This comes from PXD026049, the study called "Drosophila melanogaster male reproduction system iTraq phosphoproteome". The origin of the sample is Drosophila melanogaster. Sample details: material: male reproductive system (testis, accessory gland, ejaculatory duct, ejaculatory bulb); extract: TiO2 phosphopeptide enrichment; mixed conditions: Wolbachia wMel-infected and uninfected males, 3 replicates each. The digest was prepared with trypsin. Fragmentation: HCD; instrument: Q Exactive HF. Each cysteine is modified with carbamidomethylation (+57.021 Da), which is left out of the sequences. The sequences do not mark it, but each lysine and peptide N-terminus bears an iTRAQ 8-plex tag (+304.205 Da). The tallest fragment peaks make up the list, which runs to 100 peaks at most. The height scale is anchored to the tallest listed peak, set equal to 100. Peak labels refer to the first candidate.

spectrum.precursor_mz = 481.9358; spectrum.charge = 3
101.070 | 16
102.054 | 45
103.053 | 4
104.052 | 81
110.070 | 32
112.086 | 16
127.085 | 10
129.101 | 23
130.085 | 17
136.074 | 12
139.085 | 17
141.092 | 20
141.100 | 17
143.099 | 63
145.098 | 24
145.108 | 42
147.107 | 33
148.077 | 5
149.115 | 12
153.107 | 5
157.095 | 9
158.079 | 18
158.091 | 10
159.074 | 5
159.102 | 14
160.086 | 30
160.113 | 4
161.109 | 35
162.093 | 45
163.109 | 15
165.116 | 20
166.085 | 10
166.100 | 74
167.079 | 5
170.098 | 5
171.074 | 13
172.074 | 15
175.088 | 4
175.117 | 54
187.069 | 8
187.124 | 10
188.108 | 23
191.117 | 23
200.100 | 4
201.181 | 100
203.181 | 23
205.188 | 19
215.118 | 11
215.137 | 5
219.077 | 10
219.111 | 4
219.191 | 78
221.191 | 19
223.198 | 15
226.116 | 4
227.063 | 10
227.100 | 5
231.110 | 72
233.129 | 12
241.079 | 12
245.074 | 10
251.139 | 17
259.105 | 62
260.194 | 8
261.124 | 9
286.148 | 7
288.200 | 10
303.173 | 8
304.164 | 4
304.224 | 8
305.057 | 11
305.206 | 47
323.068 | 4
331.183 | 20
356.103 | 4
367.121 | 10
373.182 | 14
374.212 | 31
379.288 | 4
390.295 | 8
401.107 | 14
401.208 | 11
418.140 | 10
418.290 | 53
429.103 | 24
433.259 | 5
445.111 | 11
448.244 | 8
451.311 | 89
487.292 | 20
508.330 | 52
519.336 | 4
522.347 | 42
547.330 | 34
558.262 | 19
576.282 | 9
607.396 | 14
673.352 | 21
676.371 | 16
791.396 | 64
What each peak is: y1 +K = 451.311; y2 +A = 522.347; b1 +L = 418.290; b2 +E = 547.330; b3 +E = 676.371; b4 +D = 791.396; a1 = 390.295; a2 = 519.336; immonium E = 102.054; immonium M = 104.052; cleaved tag = 305.206
ID: LEEDMAK [0.99]
Formula: C48[13C]14H106N14[15N]2O20S
Calculated mass: 1442.7900 Da
Mass error: -3.1 ppm
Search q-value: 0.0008
From protein: Protein disulfide-isomerase (Pdi, P54399)
Position in protein: 320-326
Taxon: Drosophila melanogaster
Observed mass: 1442.786 Da